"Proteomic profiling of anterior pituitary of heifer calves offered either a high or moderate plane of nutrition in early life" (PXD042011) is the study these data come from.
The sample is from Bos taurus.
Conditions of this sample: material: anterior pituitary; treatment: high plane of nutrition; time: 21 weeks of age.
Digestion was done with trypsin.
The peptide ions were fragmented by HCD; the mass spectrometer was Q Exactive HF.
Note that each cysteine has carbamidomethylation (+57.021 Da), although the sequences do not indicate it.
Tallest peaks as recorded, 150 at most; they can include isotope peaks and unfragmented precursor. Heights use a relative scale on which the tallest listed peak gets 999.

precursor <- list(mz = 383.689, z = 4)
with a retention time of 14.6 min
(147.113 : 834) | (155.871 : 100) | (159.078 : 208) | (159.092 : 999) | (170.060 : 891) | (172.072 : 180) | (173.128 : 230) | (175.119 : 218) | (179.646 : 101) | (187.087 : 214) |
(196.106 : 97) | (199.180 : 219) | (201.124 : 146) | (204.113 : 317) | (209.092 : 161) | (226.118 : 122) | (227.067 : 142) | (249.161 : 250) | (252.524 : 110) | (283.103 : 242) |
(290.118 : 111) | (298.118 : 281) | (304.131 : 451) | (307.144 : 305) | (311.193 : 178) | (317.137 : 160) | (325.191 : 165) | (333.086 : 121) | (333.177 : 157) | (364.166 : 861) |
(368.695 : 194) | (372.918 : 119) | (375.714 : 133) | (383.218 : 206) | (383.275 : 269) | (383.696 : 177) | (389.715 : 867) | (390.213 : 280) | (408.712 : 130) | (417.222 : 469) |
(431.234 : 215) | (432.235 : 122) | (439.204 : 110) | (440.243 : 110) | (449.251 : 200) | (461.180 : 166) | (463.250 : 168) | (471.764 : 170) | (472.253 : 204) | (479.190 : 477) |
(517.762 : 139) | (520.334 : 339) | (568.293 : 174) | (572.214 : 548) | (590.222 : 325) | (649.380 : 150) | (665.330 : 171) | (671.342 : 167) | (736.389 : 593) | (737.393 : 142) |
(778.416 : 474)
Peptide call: ILRHEEFQDGCK, confident
Modifications: only the fixed ones
Chemical formula: C65H102N20O21S
Monoisotopic mass: 1530.7249 Da
Bond coverage: 8 of 11
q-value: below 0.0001
Source protein: Glyoxalase domain-containing protein 4 (GLOD4, A0AAF6DM94)
Protein's organism: Bos taurus
Measured neutral mass: 1530.727 Da
Fragment ions:
147.113: y1
307.144: y2
364.166: y3
479.190: y4
304.131: y5++
520.334: b4
649.380: b5
325.191: b5++
778.416: b6
389.715: b6++
463.250: b7++
290.118: y2-NH3
461.180: y4-H2O
590.222: y5-NH3
199.180: a2
333.086: internal DGC
390.213: b6++ isotope